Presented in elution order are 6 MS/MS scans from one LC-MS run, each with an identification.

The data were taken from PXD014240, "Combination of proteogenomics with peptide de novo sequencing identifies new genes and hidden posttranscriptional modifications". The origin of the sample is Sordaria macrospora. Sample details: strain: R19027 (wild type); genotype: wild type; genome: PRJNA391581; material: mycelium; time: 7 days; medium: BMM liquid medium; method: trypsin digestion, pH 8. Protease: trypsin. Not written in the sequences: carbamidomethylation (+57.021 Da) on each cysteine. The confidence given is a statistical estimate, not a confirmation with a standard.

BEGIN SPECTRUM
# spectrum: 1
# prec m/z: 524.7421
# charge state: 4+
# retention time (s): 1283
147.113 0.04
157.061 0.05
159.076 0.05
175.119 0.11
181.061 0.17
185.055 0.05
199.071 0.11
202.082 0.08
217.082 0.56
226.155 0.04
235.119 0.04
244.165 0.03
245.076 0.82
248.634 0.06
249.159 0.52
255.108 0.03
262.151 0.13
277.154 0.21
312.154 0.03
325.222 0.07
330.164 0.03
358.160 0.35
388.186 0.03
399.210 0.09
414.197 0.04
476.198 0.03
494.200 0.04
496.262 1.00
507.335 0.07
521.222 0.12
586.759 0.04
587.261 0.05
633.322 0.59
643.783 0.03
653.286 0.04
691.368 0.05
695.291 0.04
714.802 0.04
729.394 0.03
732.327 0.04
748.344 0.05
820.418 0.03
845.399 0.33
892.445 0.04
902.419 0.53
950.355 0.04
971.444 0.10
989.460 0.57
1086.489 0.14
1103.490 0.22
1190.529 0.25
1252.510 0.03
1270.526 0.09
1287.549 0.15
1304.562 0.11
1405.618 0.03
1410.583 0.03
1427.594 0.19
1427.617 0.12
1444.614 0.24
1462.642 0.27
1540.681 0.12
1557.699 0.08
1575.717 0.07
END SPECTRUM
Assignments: 175.119 (y1 +R); 262.151 (y2 +S); 399.210 (y3 +H); 496.262 (y4 +P); 248.634 (y4^2+); 633.322 (y5 +H); 748.344 (y6 +D); 845.399 (y7 +P); 902.419 (y8 +G); 989.460 (y9 +S); 1103.490 (y10 +N); 1190.529 (y11 +S); 1304.562 (y12 +N); 1405.618 (y13 +T); 1462.642 (y14 +G); 1575.717 (y15 +L); 245.076 (b2 +DE); 358.160 (b3 +L); 521.222 (b4 +Y); 414.197 (y7-H2O^2+); 971.444 (y9-H2O); 586.759 (y11-H2O^2+); 587.261 (y11-NH3^2+); 1287.549 (y12-NH3); 643.783 (y12-H2O^2+); 1444.614 (y14-H2O); 1557.699 (y15-H2O); 217.082 (a2); 330.164 (a3); 159.076 (int GT); 202.082 (int NS); 235.119 (int HP); 249.159 (int LY-CO); 277.154 (int LY)
Best hit: DELYLGTNSNSGPDHPHSR
ID confidence: 99%
Other candidates: nothing close
Molecular formula: C87H130N28O33 | Mass error: +1.8 ppm | Species: Sordaria macrospora | Observed mass: 2094.939 Da

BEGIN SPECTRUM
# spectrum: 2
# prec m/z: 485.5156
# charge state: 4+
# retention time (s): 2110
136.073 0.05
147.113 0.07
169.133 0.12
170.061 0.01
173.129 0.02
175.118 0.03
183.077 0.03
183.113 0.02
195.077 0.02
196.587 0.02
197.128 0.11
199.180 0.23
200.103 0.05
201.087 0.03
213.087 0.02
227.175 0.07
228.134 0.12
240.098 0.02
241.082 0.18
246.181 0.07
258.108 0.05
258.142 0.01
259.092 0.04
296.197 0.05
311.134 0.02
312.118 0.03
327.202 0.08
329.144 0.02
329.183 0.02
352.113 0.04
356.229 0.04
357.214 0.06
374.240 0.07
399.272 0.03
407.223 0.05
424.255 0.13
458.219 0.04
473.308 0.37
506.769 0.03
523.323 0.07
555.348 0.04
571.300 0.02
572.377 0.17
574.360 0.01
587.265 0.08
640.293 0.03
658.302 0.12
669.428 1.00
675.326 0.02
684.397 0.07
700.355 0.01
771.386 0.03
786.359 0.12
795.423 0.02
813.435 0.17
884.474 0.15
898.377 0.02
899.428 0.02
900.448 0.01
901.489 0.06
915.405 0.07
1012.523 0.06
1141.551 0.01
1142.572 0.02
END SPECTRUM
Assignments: 147.113 (y1 +K); 246.181 (y2 +V); 374.240 (y3 +Q); 473.308 (y4 +V); 572.377 (y5 +V); 669.428 (y6 +P); 227.175 (b2 +LI); 555.348 (b5 +KEA); 684.397 (b6 +E); 813.435 (b7 +E); 407.223 (b7^2+); 884.474 (b8 +A); 1012.523 (b9 +Q); 506.769 (b9^2+); 356.229 (y3-H2O); 357.214 (y3-NH3); 169.133 (b3-H2O^2+); 795.423 (b7-H2O); 675.326 (b12-H2O^2+); 199.180 (a2); 183.077 (int EA-H2O); 197.128 (int PV); 200.103 (int AQ); 201.087 (int EA); 228.134 (int VQ); 240.098 (int QE-H2O); 241.082 (int EE-H2O); 258.108 (int QE); 258.142 (int KE); 259.092 (int EE); 296.197 (int PVV); 311.134 (int EAQ-H2O); 327.202 (int VVQ); 329.144 (int EAQ); 329.183 (int KEA); 424.255 (int PVVQ); 523.323 (int PVVQV)
Best hit: LIKEAEEAQEEPVVQVK
ID confidence: 99%
Other candidates: nothing close
Molecular formula: C85H143N21O30 | Mass error: +1.2 ppm | Species: Sordaria macrospora | Observed mass: 1938.033 Da

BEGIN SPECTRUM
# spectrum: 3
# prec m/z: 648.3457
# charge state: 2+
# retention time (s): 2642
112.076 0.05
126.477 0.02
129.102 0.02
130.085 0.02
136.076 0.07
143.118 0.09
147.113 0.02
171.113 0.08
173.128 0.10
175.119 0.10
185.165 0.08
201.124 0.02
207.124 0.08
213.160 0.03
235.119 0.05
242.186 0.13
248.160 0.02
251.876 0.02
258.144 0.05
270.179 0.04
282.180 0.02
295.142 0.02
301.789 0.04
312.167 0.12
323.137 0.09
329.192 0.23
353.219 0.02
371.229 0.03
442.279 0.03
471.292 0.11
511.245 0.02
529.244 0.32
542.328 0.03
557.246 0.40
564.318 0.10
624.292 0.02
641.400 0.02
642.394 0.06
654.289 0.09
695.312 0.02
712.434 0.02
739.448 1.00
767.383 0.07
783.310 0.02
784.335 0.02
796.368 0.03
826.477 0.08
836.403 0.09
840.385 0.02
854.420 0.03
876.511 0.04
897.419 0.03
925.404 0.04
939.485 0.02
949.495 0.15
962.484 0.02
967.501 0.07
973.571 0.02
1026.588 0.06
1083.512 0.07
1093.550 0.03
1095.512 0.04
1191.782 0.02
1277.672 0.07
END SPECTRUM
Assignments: 175.119 (y1 +R); 329.192 (y3 +PG); 442.279 (y4 +I); 642.394 (y6 +LS); 739.448 (y7 +P); 876.511 (y8 +H); 973.571 (y9 +P); 564.318 (y11^2+ +PG); 323.137 (b4); 557.246 (b6 +PH); 654.289 (b7 +P); 767.383 (b8 +L); 854.420 (b9 +S); 967.501 (b10 +I); 312.167 (y3-NH3); 836.403 (b9-H2O); 949.495 (b10-H2O); 295.142 (a4); 173.128 (int LS-CO); 201.124 (int LS); 207.124 (int PH-CO); 235.119 (int PH)
Best hit: (-17.03)-QGPGPHPLSIPGR
ID confidence: 99%
Other candidates: nothing close
Molecular formula: C58H90N18O16 | Mass error: -1.1 ppm | Species: Sordaria macrospora | Observed mass: 1294.677 Da

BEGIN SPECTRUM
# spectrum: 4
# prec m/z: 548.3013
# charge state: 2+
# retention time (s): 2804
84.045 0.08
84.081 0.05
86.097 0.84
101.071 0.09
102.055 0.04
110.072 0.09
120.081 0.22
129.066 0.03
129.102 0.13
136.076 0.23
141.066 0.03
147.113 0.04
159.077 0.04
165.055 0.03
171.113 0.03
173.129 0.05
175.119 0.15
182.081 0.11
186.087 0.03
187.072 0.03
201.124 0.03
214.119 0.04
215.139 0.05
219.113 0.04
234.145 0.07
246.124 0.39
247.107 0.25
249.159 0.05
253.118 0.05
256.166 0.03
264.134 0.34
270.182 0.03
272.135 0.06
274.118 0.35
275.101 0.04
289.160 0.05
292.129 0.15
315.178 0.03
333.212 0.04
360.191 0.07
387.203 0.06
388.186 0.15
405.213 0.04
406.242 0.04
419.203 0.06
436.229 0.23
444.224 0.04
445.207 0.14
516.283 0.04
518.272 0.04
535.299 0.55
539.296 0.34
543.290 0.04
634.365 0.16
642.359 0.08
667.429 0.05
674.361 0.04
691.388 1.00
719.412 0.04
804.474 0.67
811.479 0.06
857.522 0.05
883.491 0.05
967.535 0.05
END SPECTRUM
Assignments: 175.119 (y1 +R); 289.160 (y2 +N); 436.229 (y3 +F); 535.299 (y4 +V); 634.365 (y5 +V); 691.388 (y6 +G); 804.474 (y7 +I); 967.535 (y8 +Y); 292.129 (b2 +QY); 405.213 (b3 +I); 272.135 (y2-NH3); 419.203 (y3-NH3); 518.272 (y4-NH3); 674.361 (y6-NH3); 274.118 (b2-H2O); 275.101 (b2-NH3); 387.203 (b3-H2O); 388.186 (b3-NH3); 444.224 (b4-H2O); 445.207 (b4-NH3); 543.290 (b5-H2O); 642.359 (b6-H2O); 101.071 (a1); 264.134 (a2); 539.296 (p-H2O^2+); 171.113 (int IG); 256.166 (int GVV); 270.182 (int IGV); 84.045 (imm Q-NH3); 86.097 (imm L/I); 120.081 (imm F); 136.076 (imm Y)
Best hit: QYIGVVFNR
ID confidence: 99%
Other candidates: nothing close
Molecular formula: C51H78N14O13 | Mass error: +0.7 ppm | Species: Sordaria macrospora | Observed mass: 1094.588 Da

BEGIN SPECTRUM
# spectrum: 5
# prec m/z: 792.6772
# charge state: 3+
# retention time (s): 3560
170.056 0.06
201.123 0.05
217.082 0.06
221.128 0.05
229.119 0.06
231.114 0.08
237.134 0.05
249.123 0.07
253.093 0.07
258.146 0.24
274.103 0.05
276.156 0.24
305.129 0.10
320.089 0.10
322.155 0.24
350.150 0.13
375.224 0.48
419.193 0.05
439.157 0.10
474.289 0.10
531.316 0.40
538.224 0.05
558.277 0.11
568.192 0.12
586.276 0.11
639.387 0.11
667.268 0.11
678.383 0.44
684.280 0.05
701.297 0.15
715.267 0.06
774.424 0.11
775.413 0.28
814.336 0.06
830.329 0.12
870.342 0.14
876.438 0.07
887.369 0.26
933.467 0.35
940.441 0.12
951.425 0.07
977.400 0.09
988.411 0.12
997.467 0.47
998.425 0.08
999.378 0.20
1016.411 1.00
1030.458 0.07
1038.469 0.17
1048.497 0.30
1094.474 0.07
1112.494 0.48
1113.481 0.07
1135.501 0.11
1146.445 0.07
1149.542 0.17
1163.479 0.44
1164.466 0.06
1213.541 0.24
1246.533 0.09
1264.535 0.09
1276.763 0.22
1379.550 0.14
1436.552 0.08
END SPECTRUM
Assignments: 276.156 (y2 +EK); 375.224 (y3 +V); 474.289 (y4 +V); 531.316 (y5 +G); 678.383 (y6 +F); 940.441 (y8 +M(+15.99)D); 997.467 (y9 +G); 1112.494 (y10 +D); 1213.541 (y11 +T); 350.150 (b2 +WY); 586.276 (b4 +VH); 887.369 (b7 +DGE); 1016.411 (b8 +E); 1163.479 (b9 +F); 1264.535 (b10 +T); 1379.550 (b11 +D); 258.146 (y2-H2O); 933.467 (y9-CH4SO); 1048.497 (y10-CH4SO); 1094.474 (y10-H2O); 1149.542 (y11-CH4SO); 322.155 (a2); 988.411 (a8); 201.123 (int VE-CO); 217.082 (int TD); 221.128 (int FT-CO); 229.119 (int VE); 231.114 (int FT-H2O); 237.134 (int VH); 249.123 (int FT); 253.093 (int HD); 274.103 (int TDG); 320.089 (int DGM(+15.99)); 419.193 (int DFGV); 439.157 (int HDGE)
Best hit: WYVHDGEEFTDGM(+15.99)DFGVVEK
ID confidence: 99%
Other candidates: nothing close
Molecular formula: C107H146N24O36S | Mass error: +1.9 ppm | Species: Sordaria macrospora | Observed mass: 2375.010 Da

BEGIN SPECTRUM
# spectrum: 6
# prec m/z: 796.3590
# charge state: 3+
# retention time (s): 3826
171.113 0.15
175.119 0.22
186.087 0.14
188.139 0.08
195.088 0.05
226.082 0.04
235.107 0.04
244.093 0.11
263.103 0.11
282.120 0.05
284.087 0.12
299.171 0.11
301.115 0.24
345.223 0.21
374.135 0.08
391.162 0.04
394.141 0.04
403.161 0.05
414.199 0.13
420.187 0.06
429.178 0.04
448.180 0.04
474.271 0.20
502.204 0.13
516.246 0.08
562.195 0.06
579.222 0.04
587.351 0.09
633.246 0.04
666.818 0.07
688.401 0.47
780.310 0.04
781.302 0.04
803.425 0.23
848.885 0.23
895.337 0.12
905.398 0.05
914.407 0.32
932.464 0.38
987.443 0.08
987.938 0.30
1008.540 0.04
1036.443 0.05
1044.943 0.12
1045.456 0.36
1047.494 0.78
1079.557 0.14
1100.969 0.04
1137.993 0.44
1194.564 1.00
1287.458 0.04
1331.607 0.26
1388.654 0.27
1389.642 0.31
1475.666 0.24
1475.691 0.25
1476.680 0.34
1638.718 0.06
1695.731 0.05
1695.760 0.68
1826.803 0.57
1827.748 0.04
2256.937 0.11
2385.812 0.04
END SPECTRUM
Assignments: 175.119 (y1 +R); 345.223 (y3 +AV); 474.271 (y4 +E); 587.351 (y5 +I); 688.401 (y6 +T); 803.425 (y7 +D); 932.464 (y8 +E); 1047.494 (y9 +D); 1194.564 (y10 +F); 1331.607 (y11 +H); 1388.654 (y12 +G); 1475.666 (y13 +S); 1638.718 (y14 +Y); 1695.760 (y15 +G); 1826.803 (y16 +M); 987.443 (y17^2+ +F); 1044.943 (y18^2+ +D); 171.113 (b2 +IG); 299.171 (b3 +Q); 414.199 (b4 +D); 905.398 (y16-NH3^2+); 1036.443 (y18-NH3^2+); 2256.937 (y20-NH3); 186.087 (int GQ); 195.088 (int GH); 235.107 (int DF-CO); 244.093 (int QD); 263.103 (int DF); 282.120 (int SGH); 301.115 (int GQD); 391.162 (int QDF); 394.141 (int DFM); 448.180 (int GQDF); 1476.680 (y13 M+1)
Best hit: IGQDFMGYSGHFDEDTIEAVR
ID confidence: 99%
Other candidates: nothing close
Molecular formula: C104H151N27O36S | Mass error: +0.7 ppm | Species: Sordaria macrospora | Observed mass: 2386.055 Da